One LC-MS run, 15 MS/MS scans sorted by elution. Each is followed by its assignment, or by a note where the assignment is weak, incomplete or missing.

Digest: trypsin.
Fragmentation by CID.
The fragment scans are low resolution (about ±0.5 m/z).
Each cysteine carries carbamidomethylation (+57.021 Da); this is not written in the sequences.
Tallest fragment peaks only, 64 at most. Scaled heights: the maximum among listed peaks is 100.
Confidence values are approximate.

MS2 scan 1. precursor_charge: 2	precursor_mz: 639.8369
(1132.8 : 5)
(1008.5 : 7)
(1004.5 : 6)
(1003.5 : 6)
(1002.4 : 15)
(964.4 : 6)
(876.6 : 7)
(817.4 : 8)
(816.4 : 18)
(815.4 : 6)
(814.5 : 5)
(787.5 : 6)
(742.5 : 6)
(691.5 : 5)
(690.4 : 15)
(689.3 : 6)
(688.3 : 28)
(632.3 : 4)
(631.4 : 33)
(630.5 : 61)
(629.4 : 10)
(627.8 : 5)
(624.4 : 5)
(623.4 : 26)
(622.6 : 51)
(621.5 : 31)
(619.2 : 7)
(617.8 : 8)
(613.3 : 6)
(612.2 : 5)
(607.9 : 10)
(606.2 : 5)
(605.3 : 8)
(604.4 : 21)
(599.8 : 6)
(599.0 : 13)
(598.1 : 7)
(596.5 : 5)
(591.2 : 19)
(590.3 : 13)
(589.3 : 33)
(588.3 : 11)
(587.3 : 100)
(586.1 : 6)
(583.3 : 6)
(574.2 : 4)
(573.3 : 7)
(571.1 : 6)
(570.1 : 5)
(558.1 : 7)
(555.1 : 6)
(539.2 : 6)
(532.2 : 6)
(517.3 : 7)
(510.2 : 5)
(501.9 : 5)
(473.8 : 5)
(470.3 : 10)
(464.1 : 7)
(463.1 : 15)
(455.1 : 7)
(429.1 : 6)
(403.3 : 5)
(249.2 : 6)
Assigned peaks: 403.3 -> y3 +QQK; 532.2 -> y4 +E; 589.3 -> y5 +G; 688.3 -> y6 +V; 787.5 -> y7 +V; 1002.4 -> y9 +SQ; 583.3 -> y10^2+ +Y; 591.2 -> b5; 690.4 -> b6 +V; 1004.5 -> b9 +GEQ; 573.3 -> b5-H2O; 249.2 -> a2; 630.5 -> parent-H2O^2+; 590.3 -> y5 13C; 689.3 -> y6 13C; 691.5 -> b6 13C; 1003.5 -> y9 13C
Plausible peptides:
- IYSQVVGEQQK: confident
Monoisotopic mass: 1277.6616 Da
Intensity explained: 30%

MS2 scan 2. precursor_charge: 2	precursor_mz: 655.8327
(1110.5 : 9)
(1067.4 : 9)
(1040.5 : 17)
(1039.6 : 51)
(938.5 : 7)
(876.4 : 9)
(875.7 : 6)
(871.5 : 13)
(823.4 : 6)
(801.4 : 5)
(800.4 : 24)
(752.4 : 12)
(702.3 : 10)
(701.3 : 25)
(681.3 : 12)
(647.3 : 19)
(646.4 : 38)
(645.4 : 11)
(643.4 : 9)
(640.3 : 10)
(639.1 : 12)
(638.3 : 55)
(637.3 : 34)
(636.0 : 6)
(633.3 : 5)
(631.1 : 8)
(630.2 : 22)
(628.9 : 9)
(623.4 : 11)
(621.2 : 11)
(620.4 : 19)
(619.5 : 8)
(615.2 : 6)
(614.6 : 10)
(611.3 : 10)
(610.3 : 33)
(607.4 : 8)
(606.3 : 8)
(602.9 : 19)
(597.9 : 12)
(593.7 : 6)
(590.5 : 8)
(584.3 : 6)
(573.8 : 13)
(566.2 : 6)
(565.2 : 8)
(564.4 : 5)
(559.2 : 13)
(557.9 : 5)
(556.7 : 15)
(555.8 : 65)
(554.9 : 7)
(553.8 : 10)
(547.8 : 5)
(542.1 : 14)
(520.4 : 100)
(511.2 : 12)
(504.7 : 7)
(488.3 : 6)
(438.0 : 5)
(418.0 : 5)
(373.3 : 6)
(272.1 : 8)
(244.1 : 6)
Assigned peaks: 373.3 -> y3 +EPK; 488.3 -> y4 +D; 559.2 -> y5 +A; 630.2 -> y6 +A; 701.3 -> y7 +A; 800.4 -> y8 +V; 871.5 -> y9 +A; 1039.6 -> y11 +PA; 520.4 -> y11^2+; 1110.5 -> y12 +A; 555.8 -> y12^2+; 620.4 -> y13^2+ +E; 272.1 -> b3 +AEA; 511.2 -> b6 +PAA; 610.3 -> b7 +V; 681.3 -> b8 +A; 752.4 -> b9 +A; 823.4 -> b10 +A; 938.5 -> b11 +D; 1067.4 -> b12 +E; 646.4 -> parent-H2O^2+; 611.3 -> b7 13C; 631.1 -> y6 13C; 702.3 -> y7 13C; 801.4 -> y8 13C; 1040.5 -> y11 13C
Plausible peptides:
- AEAPAAVAAADEPK: confident
Monoisotopic mass: 1309.6514 Da
Intensity explained: 57%

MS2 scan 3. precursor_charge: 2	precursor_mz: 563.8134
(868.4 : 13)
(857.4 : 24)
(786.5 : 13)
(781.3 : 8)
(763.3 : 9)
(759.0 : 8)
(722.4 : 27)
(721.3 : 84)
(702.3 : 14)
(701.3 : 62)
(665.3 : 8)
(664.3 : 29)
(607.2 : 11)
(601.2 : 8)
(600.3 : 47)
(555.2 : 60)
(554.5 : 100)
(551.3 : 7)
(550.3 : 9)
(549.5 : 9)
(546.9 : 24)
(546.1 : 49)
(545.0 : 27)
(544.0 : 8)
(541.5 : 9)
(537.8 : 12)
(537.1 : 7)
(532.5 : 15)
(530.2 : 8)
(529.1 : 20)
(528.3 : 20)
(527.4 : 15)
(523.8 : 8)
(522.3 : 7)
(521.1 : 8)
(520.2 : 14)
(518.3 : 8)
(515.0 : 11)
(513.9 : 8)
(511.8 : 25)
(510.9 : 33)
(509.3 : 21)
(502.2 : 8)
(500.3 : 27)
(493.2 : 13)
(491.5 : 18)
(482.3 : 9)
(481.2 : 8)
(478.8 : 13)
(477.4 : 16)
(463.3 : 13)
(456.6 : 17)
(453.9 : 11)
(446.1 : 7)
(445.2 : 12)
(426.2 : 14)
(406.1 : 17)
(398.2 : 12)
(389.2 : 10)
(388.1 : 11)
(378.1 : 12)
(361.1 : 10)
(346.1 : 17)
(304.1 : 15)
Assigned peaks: 600.3 -> y5; 701.3 -> y6 +T; 857.4 -> y8 +GV; 426.2 -> b5; 527.4 -> b6 +T; 509.3 -> b6-H2O; 554.5 -> parent-H2O^2+; 601.2 -> y5 13C; 702.3 -> y6 13C
Plausible peptides:
- IGVGVTPEAQR: fairly confident
Monoisotopic mass: 1125.6142 Da
Intensity explained: 25%

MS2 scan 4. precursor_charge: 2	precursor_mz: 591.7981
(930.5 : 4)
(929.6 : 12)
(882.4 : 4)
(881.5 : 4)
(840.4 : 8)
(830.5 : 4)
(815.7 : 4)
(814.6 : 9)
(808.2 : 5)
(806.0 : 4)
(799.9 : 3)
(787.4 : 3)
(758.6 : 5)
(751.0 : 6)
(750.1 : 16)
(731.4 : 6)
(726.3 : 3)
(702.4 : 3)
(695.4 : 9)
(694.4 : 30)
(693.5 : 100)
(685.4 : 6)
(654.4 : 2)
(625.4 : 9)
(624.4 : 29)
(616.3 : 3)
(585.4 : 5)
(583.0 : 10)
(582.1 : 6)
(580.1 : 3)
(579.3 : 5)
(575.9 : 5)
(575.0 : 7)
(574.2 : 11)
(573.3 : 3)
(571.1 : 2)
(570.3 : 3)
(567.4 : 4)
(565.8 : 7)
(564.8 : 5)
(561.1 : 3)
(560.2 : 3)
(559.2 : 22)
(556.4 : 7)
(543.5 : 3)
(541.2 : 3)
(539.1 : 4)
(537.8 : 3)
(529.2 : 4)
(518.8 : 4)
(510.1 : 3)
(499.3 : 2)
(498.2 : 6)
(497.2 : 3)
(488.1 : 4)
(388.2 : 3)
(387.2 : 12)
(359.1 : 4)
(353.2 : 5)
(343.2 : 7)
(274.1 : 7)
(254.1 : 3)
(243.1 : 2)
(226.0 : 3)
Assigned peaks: 343.2 -> y3 +PAR; 624.4 -> y6 +PAL; 695.4 -> y7 +A; 881.5 -> y8 +W; 488.1 -> b4; 559.2 -> b5 +A; 840.4 -> b8 +PAL; 541.2 -> b5-H2O; 274.1 -> a3; 583.0 -> parent-H2O^2+; 560.2 -> b5 13C; 625.4 -> y6 13C
Plausible peptides:
- DGEWAPALPAR: fairly confident
Monoisotopic mass: 1181.5829 Da
Intensity explained: 24%

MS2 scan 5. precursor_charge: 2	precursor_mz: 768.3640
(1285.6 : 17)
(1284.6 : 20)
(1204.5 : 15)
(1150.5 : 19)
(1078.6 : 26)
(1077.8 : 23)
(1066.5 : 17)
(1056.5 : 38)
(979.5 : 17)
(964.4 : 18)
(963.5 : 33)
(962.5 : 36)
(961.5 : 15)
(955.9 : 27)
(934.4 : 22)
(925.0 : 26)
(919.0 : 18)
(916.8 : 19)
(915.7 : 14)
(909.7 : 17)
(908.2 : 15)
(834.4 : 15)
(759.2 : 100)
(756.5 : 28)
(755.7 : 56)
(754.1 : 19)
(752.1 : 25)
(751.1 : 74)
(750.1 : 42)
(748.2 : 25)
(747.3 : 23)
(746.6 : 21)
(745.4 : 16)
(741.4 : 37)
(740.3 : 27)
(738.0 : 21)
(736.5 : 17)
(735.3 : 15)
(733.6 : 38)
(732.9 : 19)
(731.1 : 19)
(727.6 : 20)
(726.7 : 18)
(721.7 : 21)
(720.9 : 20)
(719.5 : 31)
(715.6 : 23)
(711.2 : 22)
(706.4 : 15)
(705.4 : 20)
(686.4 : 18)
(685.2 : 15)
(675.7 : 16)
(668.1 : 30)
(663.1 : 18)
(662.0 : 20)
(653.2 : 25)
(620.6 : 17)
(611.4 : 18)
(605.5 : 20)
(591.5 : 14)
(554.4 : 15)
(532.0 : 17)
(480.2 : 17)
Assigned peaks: 480.2 -> y4; 979.5 -> y8; 1066.5 -> y9 +S; 686.4 -> b6; 1056.5 -> b9 +EQI; 759.2 -> parent-H2O^2+
Plausible peptides:
- (+42.01)-ADQLSEEQIGEFK: fairly confident
Monoisotopic mass: 1534.7151 Da
Intensity explained: 13%

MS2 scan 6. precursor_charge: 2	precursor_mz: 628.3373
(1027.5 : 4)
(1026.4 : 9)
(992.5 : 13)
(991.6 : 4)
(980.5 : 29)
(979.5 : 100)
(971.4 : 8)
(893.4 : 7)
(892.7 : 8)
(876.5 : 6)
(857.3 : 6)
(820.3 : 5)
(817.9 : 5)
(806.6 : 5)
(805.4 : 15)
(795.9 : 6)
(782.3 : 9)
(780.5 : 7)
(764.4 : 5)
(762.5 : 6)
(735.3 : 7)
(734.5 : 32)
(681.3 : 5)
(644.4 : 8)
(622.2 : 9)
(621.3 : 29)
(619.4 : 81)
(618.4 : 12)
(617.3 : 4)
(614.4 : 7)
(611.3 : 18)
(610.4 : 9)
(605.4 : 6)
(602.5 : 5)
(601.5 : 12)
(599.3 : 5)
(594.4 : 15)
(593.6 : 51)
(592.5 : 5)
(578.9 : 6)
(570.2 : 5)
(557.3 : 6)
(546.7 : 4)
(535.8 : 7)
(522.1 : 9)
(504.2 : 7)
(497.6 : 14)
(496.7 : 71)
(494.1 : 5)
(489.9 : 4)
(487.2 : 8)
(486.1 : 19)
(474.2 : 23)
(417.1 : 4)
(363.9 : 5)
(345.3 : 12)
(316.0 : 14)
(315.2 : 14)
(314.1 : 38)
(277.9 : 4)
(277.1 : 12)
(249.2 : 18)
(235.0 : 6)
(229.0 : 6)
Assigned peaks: 345.3 -> y3 +GLR; 474.2 -> y4 +E; 621.3 -> y5 +F; 734.5 -> y6 +L; 805.4 -> y7 +A; 979.5 -> y9 +SS; 277.1 -> b2 +YL; 522.1 -> b5 +SSA; 782.3 -> b7 +LF; 504.2 -> b5-H2O; 617.3 -> b6-H2O; 764.4 -> b7-H2O; 249.2 -> a2; 619.4 -> parent-H2O^2+; 622.2 -> y5 13C; 735.3 -> y6 13C; 806.6 -> y7 13C; 980.5 -> y9 13C
Plausible peptides:
- YLSSALFEGLR: confident
Monoisotopic mass: 1254.6608 Da
Intensity explained: 45%

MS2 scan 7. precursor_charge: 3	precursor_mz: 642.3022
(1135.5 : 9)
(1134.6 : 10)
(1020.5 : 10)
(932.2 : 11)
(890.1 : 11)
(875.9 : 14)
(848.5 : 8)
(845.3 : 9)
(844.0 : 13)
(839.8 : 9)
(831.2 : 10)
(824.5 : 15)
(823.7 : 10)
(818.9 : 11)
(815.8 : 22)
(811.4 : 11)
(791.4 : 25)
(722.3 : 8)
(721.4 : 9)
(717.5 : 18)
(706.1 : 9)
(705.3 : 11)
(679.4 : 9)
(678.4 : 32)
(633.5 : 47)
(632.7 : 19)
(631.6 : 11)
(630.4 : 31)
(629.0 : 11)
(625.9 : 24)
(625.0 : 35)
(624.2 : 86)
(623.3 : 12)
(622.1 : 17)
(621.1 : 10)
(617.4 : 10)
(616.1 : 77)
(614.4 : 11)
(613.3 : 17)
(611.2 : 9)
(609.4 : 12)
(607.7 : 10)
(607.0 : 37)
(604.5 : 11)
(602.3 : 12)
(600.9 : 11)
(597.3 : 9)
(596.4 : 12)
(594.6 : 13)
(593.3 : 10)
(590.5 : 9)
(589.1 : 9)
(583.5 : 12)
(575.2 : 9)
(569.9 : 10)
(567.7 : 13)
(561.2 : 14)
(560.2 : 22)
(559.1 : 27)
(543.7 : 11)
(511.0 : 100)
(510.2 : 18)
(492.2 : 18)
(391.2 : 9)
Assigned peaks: 391.2 -> y3 +ESR; 492.2 -> y4 +T; 678.4 -> y5 +W; 791.4 -> y6 +L; 824.5 -> y14^2+; 1134.6 -> b10; 567.7 -> b10^2+; 624.2 -> b11^2+ +L; 717.5 -> b12^2+ +W; 875.9 -> b15^2+ +TES; 679.4 -> y5 13C
Plausible peptides:
- YNPDTLDESVLWTESR: fairly confident
Monoisotopic mass: 1923.8850 Da
Intensity explained: 22%

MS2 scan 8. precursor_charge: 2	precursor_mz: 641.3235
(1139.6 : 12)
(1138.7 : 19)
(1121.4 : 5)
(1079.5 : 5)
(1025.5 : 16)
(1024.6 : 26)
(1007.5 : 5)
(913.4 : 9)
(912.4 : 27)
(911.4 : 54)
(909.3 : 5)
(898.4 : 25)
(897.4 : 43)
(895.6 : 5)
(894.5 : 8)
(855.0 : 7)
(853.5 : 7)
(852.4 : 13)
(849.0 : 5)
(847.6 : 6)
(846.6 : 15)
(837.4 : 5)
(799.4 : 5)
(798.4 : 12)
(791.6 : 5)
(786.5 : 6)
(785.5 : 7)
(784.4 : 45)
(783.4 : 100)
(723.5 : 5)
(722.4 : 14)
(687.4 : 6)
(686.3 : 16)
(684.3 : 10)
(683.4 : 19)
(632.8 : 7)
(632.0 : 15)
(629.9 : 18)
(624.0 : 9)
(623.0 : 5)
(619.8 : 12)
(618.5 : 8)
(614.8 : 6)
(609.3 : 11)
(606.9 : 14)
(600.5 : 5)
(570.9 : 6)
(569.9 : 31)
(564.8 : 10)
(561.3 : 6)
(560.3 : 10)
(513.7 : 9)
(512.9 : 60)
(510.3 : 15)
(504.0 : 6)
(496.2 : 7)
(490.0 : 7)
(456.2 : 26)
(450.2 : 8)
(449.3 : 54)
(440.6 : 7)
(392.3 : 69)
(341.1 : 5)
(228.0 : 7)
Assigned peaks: 496.2 -> y4; 609.3 -> y5 +L; 722.4 -> y6 +I; 1079.5 -> y9 +EDI; 560.3 -> b5; 723.5 -> y6 13C
Plausible peptides:
- MAEDIILDFSK: fairly confident
Monoisotopic mass: 1280.6322 Da
Intensity explained: 5%

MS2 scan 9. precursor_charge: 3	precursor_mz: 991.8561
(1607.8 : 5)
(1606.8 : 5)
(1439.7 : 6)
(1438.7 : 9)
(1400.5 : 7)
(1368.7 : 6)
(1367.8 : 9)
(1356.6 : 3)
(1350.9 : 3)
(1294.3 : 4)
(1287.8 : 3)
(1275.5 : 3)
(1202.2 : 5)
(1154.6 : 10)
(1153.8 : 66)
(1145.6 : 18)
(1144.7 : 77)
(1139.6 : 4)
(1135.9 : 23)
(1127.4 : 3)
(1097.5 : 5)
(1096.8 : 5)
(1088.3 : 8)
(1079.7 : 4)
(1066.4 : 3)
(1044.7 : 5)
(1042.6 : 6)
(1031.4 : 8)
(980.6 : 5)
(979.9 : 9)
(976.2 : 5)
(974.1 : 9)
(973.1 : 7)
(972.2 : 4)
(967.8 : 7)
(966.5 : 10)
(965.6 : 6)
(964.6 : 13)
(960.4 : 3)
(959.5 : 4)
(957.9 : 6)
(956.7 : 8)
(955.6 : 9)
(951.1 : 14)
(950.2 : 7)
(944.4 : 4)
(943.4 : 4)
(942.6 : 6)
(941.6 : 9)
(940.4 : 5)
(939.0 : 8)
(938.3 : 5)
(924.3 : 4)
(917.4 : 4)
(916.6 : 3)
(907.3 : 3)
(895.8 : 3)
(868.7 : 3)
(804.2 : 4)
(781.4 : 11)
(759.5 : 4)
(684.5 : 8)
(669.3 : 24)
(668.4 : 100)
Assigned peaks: 668.4 -> y6; 781.4 -> y7 +I; 868.7 -> y8 +S; 955.6 -> y9 +S; 1042.6 -> y10 +S; 1367.8 -> y13 +PEV; 1438.7 -> y14 +A; 1606.8 -> b16; 966.5 -> b19^2+ +PEV; 1153.8 -> b23^2+; 1202.2 -> b24^2+ +P; 1294.3 -> b26^2+ +PS; 1400.5 -> b28^2+ +LV; 1088.3 -> b22-H2O^2+; 1144.7 -> b23-H2O^2+; 669.3 -> y6 13C; 1368.7 -> y13 13C; 1439.7 -> y14 13C; 1607.8 -> b16 13C
Plausible peptides:
- VFSGGKPVDFTAESIAPEVSSSIPPSLVR: fairly confident
Monoisotopic mass: 2972.5495 Da
Intensity explained: 57%

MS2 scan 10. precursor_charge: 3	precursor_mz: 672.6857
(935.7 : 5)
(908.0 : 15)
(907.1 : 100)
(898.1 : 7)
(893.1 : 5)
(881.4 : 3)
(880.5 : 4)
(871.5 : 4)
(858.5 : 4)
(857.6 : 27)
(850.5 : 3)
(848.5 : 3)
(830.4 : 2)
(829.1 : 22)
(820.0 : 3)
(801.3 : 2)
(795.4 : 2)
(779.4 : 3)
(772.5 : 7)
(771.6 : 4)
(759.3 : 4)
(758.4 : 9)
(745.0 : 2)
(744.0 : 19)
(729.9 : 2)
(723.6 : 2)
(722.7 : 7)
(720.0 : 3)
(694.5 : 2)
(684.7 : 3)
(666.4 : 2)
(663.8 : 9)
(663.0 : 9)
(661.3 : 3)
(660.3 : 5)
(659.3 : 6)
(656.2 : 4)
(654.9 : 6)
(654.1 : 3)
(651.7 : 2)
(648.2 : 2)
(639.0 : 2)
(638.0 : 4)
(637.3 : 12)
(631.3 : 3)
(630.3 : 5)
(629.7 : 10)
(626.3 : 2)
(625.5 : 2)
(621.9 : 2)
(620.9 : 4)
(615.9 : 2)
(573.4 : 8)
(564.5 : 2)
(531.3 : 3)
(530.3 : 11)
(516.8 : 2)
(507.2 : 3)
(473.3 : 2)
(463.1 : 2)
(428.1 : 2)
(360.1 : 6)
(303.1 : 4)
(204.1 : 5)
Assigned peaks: 204.1 -> y2 +GK; 303.1 -> y3 +V; 360.1 -> y4 +G; 473.3 -> y5 +L; 530.3 -> y6 +G; 659.3 -> y7 +E; 758.4 -> y8 +V; 871.5 -> y9 +L; 830.4 -> b8; 516.8 -> b10^2+ +MA; 573.4 -> b11^2+ +L; 629.7 -> b12^2+ +L; 744.0 -> b14^2+ +VE; 772.5 -> b15^2+ +G; 857.6 -> b17^2+ +LG; 907.1 -> b18^2+ +V; 829.1 -> b16^2+ or y17-NH3^2+; 531.3 -> y6 13C; 759.3 -> y8 13C
Plausible peptides:
- GREDVSGEMALLVEGLGVGK: confident
Monoisotopic mass: 2015.0357 Da
Intensity explained: 59%

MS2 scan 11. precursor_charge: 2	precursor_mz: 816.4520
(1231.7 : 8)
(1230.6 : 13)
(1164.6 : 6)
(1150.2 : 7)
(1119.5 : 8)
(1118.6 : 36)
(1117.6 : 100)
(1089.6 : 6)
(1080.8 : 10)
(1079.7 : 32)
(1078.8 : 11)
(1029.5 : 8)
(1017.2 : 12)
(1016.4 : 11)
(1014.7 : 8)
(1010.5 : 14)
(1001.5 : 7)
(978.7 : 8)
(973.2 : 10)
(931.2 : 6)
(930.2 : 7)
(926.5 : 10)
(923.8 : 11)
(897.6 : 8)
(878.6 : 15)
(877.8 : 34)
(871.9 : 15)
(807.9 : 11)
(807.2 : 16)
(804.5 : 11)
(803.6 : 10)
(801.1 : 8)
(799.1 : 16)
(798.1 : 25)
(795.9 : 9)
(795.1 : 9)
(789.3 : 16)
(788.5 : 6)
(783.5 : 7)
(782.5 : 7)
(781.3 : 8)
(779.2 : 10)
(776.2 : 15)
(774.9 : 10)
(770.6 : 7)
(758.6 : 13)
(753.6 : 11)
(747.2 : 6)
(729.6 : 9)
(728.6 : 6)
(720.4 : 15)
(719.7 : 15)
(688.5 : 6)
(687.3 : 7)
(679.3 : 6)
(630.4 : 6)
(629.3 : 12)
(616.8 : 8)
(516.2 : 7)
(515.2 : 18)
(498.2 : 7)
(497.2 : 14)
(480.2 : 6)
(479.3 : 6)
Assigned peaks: 728.6 -> y6; 1117.6 -> y9 +PYE; 1230.6 -> y10 +L; 515.2 -> b5; 497.2 -> b5-H2O; 1118.6 -> y9 13C; 1231.7 -> y10 13C
Plausible peptides:
- SNSLLPYELVEIVR: fairly confident
Monoisotopic mass: 1630.8930 Da
Intensity explained: 24%

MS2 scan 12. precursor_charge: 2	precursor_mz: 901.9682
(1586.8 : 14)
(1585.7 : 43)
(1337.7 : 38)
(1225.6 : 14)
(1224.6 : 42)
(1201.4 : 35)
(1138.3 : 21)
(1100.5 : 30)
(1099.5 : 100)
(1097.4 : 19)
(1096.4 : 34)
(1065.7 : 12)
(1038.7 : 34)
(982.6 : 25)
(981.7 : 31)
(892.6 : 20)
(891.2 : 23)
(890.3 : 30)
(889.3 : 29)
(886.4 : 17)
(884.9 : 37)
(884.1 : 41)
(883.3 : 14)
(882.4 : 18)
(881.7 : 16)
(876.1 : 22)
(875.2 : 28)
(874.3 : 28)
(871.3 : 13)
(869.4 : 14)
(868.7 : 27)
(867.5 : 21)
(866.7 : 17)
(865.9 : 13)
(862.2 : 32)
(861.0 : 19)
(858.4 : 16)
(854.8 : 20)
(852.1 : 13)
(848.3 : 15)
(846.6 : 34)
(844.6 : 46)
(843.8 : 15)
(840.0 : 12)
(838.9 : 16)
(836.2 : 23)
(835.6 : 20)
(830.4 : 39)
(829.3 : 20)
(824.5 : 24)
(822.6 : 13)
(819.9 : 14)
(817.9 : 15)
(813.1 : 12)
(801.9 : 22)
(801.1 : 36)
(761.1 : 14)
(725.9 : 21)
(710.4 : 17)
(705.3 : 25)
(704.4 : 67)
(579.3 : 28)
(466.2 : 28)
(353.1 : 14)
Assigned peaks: 704.4 -> y6; 867.5 -> y7 +Y; 1096.4 -> y9 +DN; 1224.6 -> y10 +Q; 1337.7 -> y11 +L; 725.9 -> y12^2+ +L; 846.6 -> y15^2+ +AVA; 353.1 -> b4; 466.2 -> b5 +L; 579.3 -> b6 +L; 1099.5 -> b10; 1585.7 -> b14; 705.3 -> y6 13C; 1097.4 -> y9 13C; 1100.5 -> b10 13C; 1225.6 -> y10 13C; 1586.8 -> b14 13C
Plausible peptides:
- (-17.03)-QAVALLQDNYPEFIAK: confident
Monoisotopic mass: 1801.9251 Da
Intensity explained: 35%

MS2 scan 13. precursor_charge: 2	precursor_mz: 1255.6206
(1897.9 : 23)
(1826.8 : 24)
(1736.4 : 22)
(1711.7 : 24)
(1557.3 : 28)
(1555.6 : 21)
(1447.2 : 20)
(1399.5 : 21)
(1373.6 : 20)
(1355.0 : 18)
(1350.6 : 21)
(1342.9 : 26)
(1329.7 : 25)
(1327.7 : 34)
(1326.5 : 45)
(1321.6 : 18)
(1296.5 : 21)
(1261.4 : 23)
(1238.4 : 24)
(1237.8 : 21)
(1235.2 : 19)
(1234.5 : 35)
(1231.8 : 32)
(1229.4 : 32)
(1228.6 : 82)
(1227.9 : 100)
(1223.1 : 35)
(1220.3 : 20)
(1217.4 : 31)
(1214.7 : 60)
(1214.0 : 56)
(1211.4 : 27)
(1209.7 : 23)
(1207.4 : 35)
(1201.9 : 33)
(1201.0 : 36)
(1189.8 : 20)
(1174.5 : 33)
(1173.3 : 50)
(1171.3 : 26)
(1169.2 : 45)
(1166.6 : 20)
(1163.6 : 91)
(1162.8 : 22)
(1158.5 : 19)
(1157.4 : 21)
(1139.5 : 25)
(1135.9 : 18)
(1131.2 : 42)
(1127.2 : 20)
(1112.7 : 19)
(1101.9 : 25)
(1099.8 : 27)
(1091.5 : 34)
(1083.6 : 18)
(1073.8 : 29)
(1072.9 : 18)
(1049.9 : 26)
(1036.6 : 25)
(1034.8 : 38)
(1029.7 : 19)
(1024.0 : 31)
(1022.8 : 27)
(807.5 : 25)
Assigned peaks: 807.5 -> y7; 1163.6 -> y10 +NEL; 1326.5 -> y11 +Y; 1711.7 -> y15; 1826.8 -> y16 +D; 1897.9 -> y17 +A; 1162.8 -> y21^2+; 1166.6 -> b12-H2O; 1329.7 -> b13-H2O; 1327.7 -> y11 13C
Plausible peptides:
- EGVITIADGNTLYNELEVVEGM(+15.99)K: fairly confident
Monoisotopic mass: 2509.2258 Da
Intensity explained: 17%

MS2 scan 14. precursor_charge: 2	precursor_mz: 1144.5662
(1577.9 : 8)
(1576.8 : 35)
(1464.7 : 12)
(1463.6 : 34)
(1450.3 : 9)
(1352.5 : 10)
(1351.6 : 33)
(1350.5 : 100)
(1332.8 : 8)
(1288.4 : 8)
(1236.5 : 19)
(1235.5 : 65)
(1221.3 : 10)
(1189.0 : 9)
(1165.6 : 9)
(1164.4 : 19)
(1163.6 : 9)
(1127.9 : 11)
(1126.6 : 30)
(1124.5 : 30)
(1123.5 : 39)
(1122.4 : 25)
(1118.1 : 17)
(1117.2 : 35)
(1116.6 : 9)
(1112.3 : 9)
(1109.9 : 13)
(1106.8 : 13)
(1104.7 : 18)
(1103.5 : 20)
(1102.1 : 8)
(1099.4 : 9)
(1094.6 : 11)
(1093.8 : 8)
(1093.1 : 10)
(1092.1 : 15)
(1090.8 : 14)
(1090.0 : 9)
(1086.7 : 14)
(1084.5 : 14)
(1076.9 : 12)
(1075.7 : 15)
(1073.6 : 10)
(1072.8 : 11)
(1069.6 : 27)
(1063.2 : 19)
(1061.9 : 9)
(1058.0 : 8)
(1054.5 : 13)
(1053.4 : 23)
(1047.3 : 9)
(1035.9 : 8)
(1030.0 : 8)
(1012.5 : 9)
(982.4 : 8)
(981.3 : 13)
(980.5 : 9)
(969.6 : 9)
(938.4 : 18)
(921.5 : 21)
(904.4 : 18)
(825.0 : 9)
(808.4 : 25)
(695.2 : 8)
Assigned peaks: 1235.5 -> y10; 1350.5 -> y11 +D; 1463.6 -> y12 +I; 1576.8 -> y13 +L; 938.4 -> b9; 1053.4 -> b10 +D; 695.2 -> b7-NH3; 808.4 -> b8-NH3; 921.5 -> b9-NH3; 1054.5 -> b10 13C; 1236.5 -> y10 13C; 1351.6 -> y11 13C; 1464.7 -> y12 13C; 1577.9 -> y13 13C
Plausible peptides:
- NGELANLLIDPEFAQEIMDR: tentative

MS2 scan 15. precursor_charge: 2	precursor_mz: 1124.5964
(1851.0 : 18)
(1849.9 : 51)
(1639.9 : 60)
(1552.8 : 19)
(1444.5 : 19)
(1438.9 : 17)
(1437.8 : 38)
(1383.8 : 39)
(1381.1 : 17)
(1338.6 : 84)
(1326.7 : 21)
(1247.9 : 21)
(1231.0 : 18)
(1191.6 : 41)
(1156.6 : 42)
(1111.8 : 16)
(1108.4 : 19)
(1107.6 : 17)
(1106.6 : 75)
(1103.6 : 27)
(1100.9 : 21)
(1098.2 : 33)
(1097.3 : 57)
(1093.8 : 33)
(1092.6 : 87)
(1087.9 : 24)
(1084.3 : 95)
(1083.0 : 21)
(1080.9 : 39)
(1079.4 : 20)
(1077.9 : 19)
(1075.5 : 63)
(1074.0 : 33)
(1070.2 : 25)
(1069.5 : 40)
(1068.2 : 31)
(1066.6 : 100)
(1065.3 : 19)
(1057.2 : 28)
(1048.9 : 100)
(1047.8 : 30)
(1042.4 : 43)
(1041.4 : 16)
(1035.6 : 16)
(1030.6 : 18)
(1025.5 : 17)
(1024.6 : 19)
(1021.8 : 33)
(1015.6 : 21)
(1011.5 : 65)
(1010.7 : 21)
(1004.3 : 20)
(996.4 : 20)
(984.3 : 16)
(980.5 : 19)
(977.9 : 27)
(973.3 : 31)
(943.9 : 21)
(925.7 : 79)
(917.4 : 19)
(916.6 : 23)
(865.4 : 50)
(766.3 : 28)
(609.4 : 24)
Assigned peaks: 766.3 -> y7; 865.4 -> y8 +V; 1092.6 -> y10 +NL; 1191.6 -> y11 +V; 1338.6 -> y12 +F; 1437.8 -> y13 +V; 1552.8 -> y14 +D; 1639.9 -> y15 +S; 1849.9 -> y17 +PI; 925.7 -> y17^2+; 609.4 -> b6; 1156.6 -> b11; 1383.8 -> b13 +NL; 916.6 -> y17-H2O^2+; 1438.9 -> y13 13C; 1851.0 -> y17 13C
Plausible peptides:
- GVIEPISDVFVNLVNADFTAK: fairly confident
Monoisotopic mass: 2247.1787 Da
Intensity explained: 32%